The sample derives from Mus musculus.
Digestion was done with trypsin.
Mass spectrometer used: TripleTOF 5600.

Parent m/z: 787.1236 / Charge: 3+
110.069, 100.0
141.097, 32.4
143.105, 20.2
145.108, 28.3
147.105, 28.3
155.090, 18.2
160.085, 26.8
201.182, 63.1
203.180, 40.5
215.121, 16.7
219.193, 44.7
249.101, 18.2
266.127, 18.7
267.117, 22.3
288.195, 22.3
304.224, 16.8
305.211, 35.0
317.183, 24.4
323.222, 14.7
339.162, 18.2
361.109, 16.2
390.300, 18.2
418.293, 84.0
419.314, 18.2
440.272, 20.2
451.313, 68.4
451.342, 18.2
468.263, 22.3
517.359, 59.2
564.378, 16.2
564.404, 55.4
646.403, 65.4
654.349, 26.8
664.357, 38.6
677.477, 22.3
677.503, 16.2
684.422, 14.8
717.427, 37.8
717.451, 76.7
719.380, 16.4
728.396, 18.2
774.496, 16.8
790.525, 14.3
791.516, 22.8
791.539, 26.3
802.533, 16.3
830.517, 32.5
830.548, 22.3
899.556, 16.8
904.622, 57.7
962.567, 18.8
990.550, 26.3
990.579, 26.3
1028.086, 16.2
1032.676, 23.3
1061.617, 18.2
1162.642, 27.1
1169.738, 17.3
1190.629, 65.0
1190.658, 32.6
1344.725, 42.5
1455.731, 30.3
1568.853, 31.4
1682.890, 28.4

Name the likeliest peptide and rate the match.
(+304.21)-LVEALC(+57.02)AEHQINLIK(+304.21) [99%]

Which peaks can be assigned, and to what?
immonium H (110.069), b1 (418.293), b4 (717.451), y1 (451.313), b3 (646.403), b8 (1190.629), b2 (517.359), y5 (904.622), y2 (564.404), b9++ (664.357), intact tag (305.211), b5 (830.517), b11 (1568.853), b10 (1455.731), b12 (1682.890), a8 (1162.642), y4 (791.539), b6 (990.550), y6 (1032.676), y3 (677.477), a6 (962.567), int HQ (266.127), a1 (390.300), b10++ (728.396), b7 (1061.617), y7 (1169.738), y4-NH3 (774.496), b10-H2O++ (719.380), a5 (802.533)

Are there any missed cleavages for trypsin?
The peptide contains none.